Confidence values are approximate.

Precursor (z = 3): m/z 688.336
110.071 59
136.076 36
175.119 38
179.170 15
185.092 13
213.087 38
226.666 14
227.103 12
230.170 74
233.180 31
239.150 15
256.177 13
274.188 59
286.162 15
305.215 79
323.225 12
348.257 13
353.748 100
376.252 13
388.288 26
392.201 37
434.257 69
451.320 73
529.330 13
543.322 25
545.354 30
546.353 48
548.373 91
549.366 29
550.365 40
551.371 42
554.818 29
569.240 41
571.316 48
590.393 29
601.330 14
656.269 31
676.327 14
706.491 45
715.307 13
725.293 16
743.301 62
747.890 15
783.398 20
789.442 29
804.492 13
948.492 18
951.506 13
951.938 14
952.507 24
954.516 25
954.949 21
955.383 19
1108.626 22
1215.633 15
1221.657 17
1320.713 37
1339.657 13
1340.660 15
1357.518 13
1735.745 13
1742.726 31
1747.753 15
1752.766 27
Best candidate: [TMTpro]-C[Methylthio]DSSPDSAEDVRK[TMTpro] 0.99
PTMs: a TMTpro tag on the N-terminus, methylthio (MMTS) blocking on C1 and a TMTpro tag on K13 | Monoisotopic mass: 2061.9956 Da | Share of listed intensity explained: 33% | Bond coverage: 6 of 12 | Order taken from the database: C1-D2, P5-D6, S7-D10, V11-R12
Fragment matches:
305.215  tag ion
353.748  y3(2+)
451.320  y1
554.818  y7(2+)
569.240  b2
590.393  y2-NH3
656.269  b3
706.491  y3
715.307  a4
725.293  b4-H2O
743.301  b4
747.890  y11(2+)
804.492  y4-NH3
955.383  b6
1108.626  y7
1320.713  y9
1357.518  b10

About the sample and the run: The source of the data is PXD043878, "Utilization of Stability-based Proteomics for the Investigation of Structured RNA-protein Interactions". The biological material was derived from Homo sapiens. Conditions of this sample: strain: LNCaP; material: nuclear lysate. Digested with trypsin. The peptide ions were fragmented by HCD; the mass spectrometer was Orbitrap Exploris 480.